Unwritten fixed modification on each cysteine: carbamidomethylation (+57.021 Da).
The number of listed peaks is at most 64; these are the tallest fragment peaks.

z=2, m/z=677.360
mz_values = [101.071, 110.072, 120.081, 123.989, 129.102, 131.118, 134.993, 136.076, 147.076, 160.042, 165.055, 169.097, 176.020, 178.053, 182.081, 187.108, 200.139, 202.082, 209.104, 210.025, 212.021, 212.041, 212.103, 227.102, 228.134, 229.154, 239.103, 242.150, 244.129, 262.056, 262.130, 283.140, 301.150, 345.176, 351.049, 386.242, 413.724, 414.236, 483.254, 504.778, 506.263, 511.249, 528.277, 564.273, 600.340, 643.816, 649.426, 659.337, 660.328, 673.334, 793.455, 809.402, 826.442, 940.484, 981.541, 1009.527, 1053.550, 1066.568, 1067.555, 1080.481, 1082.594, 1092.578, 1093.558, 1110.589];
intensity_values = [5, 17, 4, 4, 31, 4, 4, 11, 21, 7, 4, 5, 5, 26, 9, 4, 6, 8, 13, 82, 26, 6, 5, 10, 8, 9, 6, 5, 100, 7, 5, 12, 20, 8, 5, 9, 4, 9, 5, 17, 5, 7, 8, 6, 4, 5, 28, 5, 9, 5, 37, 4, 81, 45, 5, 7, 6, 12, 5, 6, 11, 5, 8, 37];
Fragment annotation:
147.076 → y1 +Q
244.129 → y2 +P
345.176 → y3 +T
600.340 → y5 +RV
826.442 → y7 +PE
413.724 → y7²⁺
940.484 → y8 +N
187.108 → b2 +VS
301.150 → b3 +N
414.236 → b4 +L
528.277 → b5 +N
1110.589 → b10
227.102 → y2-NH3
169.097 → b2-H2O
283.140 → b3-H2O
511.249 → b5-NH3
1092.578 → b10-H2O
1093.558 → b10-NH3
386.242 → a4
1082.594 → a10
200.139 → internal NL-CO
202.082 → internal SN
212.103 → internal NP
228.134 → internal NL
101.071 → Q immonium
Interpretation: VSNLNPERVTPQ
Assignment confidence: 99%
PTMs: none
Calculated monoisotopic mass: 1352.7048 Da
Share of listed intensity explained: 49%
Cleavages seen: 8 of 11
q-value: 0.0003
Neutral mass: 1352.705 Da
Specificity: one end was not made by the enzyme

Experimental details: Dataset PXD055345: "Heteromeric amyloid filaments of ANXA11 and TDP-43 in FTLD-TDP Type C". Organism of origin: Homo sapiens. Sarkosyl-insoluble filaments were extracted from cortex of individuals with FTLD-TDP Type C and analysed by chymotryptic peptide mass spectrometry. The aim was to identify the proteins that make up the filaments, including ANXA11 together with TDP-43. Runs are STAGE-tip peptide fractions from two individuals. The sample: material: prefrontal cortex, sarkosyl-insoluble filament extract; clinical group: FTLD-TDP type C; extract: sarkosyl-insoluble, chymotrypsin digest; fraction: 2. Protease: chymotrypsin. The fragmentation method was HCD, and the measurements were made on Q Exactive Plus.